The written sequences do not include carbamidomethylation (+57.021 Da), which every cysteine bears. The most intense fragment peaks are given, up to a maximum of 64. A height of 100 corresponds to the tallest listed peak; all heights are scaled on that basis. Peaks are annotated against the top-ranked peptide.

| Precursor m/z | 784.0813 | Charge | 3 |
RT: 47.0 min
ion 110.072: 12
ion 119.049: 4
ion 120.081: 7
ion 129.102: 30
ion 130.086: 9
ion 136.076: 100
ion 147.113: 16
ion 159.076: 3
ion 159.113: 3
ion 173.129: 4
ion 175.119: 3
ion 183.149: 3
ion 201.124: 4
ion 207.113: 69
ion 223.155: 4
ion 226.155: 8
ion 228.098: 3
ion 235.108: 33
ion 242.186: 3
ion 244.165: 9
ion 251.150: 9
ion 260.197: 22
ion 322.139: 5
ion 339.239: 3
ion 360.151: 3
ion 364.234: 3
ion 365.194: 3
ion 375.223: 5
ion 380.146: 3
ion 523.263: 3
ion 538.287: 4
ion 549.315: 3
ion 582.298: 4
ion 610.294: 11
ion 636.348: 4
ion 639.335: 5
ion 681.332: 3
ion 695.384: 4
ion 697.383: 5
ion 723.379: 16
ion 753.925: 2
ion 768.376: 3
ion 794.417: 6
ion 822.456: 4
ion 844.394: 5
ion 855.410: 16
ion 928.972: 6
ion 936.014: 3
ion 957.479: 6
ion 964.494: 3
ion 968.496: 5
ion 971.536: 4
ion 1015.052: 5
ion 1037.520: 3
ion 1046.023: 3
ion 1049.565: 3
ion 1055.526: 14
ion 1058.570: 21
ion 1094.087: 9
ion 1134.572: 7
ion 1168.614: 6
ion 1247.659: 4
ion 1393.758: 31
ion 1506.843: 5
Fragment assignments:
  147.113 y1
  260.197 y2
  375.223 y3
  538.287 y4
  639.335 y5
  768.376 y6
  855.410 y7
  968.496 y8
  1055.526 y9
  1168.614 y10
  1393.758 y12
  697.383 y12++
  1506.843 y13
  753.925 y13++
  822.456 y14++
  936.014 y16++
  971.536 y17++
  1015.052 y18++
  1058.570 y19++
  1094.087 y20++
  235.108 b2
  322.139 b3
  844.394 b8
  957.479 b9
  1046.023 b19++
  129.102 y1-H2O
  130.086 y1-NH3
  242.186 y2-H2O
  1049.565 y19-H2O++
  207.113 a2
  159.076 internal AS
  173.129 internal LS-CO
  201.124 internal LS
  223.155 internal LH-CO
  226.155 internal PK
  251.150 internal LH
  339.239 internal LPK
  360.151 internal SSAN
  364.234 internal LHL
  365.194 internal NLH
  380.146 internal TYD
  110.072 immonium H
  136.076 immonium Y
Sequence: YASSANLHLPKLSISETYDLK
Probability: 99%
Mods: none; Mass error: +0.2 ppm; Intensity explained: 83%; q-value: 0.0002; Protein's organism: Bos taurus; Neutral mass: 2349.222 Da; Order not shown by the fragments: N6-L7, P10-K11

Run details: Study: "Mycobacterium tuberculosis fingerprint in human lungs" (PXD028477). The study covers Homo sapiens and Mycobacterium tuberculosis H37Rv. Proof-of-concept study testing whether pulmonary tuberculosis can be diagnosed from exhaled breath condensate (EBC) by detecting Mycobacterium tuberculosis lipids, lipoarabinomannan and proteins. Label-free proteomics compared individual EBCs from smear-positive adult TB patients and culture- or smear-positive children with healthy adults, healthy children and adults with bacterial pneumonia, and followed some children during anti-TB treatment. The sample: material: exhaled breath condensate; extract: total protein, trypsin digest. Digested with trypsin. The experiment used Q Exactive HF-X as its mass spectrometer.